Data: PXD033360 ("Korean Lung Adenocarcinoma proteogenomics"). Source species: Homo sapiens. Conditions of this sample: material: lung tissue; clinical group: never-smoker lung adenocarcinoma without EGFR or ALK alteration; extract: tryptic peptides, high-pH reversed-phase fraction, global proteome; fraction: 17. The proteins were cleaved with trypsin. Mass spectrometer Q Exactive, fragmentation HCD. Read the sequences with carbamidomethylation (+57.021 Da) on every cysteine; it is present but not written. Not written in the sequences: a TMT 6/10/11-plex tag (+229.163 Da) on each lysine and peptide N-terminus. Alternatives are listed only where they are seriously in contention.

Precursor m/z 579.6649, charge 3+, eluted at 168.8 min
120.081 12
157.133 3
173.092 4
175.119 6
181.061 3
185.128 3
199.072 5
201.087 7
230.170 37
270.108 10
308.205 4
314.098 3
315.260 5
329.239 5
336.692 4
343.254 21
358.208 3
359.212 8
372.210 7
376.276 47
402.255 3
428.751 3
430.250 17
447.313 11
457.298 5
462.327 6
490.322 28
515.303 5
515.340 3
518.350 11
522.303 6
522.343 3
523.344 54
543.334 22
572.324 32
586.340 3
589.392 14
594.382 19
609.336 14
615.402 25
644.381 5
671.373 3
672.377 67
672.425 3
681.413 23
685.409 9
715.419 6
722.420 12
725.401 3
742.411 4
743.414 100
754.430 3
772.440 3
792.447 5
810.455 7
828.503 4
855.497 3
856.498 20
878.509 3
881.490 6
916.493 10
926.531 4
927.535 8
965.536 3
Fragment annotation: 376.276 = y1 +K; 523.344 = y2 +F; 594.382 = y3 +A; 681.413 = y4 +S; 810.455 = y5 +E; 881.490 = y6 +A; 359.212 = b1 +E; 430.250 = b2 +A; 543.334 = b3 +I; 672.377 = b4 +E; 743.414 = b5 +A; 856.498 = b6 +I; 927.535 = b7 +A; 792.447 = y5-H2O; 725.401 = b5-H2O; 402.255 = a2; 515.340 = a3; 644.381 = a4; 715.419 = a5; 828.503 = a6; 157.133 = int(AI-CO); 173.092 = int(EA-CO); 185.128 = int(AI); 201.087 = int(EA); 120.081 = imm. F; 230.170 = tag ion
Possible peptides:
- EAIEAIAESAFK: confident, 99%
Elemental formula: C73[13C]8H131N15[15N]2O24
Intensity explained: 62%
Backbone bonds with an ion: 11 of 11
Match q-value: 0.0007
Taxon: Homo sapiens
Observed mass: 1735.973 Da
Stretches of unproven order: none